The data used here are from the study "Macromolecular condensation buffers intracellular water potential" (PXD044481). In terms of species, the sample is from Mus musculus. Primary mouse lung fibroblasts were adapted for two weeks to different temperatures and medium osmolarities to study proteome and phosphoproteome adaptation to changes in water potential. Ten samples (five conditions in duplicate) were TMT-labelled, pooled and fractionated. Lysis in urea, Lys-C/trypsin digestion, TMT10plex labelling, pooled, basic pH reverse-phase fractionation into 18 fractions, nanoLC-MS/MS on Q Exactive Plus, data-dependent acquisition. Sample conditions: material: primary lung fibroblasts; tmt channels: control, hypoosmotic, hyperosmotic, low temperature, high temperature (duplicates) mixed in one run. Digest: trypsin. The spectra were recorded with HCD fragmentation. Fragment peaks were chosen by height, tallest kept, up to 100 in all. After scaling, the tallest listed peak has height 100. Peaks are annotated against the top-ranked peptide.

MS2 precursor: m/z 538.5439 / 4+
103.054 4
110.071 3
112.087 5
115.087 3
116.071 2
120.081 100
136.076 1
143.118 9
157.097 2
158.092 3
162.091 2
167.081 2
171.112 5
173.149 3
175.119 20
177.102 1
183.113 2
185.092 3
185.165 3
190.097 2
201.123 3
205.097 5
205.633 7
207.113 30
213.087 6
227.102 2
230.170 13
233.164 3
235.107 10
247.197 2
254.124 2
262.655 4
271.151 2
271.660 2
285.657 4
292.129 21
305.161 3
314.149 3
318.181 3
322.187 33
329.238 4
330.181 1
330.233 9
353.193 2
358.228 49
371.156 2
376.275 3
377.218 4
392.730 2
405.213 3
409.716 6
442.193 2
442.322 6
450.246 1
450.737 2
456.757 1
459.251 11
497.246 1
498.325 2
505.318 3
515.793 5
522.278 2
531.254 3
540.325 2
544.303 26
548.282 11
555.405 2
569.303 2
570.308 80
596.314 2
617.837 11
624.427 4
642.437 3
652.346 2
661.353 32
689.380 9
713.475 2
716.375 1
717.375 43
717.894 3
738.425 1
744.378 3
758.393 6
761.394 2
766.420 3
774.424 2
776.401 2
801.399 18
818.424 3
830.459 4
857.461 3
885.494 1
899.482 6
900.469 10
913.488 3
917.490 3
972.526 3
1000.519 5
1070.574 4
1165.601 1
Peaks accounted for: 175.119 -> y(1) +R; 322.187 -> y(2) +F; 548.282 -> y(4) +PE; 818.424 -> y(7) +GGR; 409.716 -> y(7)(2+); 459.251 -> y(8)(2+) +V; 515.793 -> y(9)(2+) +L; 544.303 -> y(10)(2+) +G; 617.837 -> y(11)(2+) +F; 661.353 -> y(12)(2+) +S; 717.894 -> y(13)(2+) +I; 358.228 -> b(1) +[TMT6plex]-Q; 570.308 -> b(3) +PD; 717.375 -> b(4) +F; 830.459 -> b(5) +I; 917.490 -> b(6) +S; 158.092 -> y(1)-NH3; 305.161 -> y(2)-NH3; 531.254 -> y(4)-NH3; 744.378 -> y(6)-NH3; 801.399 -> y(7)-NH3; 450.246 -> y(8)-H2O(2+); 450.737 -> y(8)-NH3(2+); 1070.574 -> y(10)-NH3; 652.346 -> y(12)-H2O(2+); 899.482 -> b(6)-H2O; 900.469 -> b(6)-NH3; 330.233 -> a(1); 689.380 -> a(4); 143.118 -> internal GL-CO; 157.097 -> internal VG; 171.112 -> internal GL; 177.102 -> internal FG-CO; 183.113 -> internal IS-H2O; 185.092 -> internal PD-CO; 201.123 -> internal IS; 205.097 -> internal FG; 207.113 -> internal SF-CO; 213.087 -> internal PD; 227.102 -> internal PE; 235.107 -> internal SF; 271.151 -> internal GGR; 292.129 -> internal SFG; 318.181 -> internal FGL; 405.213 -> internal ISFG; 112.087 -> imm R-NH3; 120.081 -> imm F; 230.170 -> whole tag
Putative IDs:
  [TMT6plex]-QPDFISFGLVGGRPEFR (firm)
PTMs: a TMT 6/10/11-plex tag on the N-terminus
Molecular formula: C97[13C]4H152N25[15N]O26
Explained intensity: 82%
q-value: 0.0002
Protein: Basement membrane-specific heparan sulfate proteoglycan core protein (Hspg2, Q05793)
Observed mass: 2150.146 Da
Stretches of unproven order: P2-D3, G11-R13, P14-E15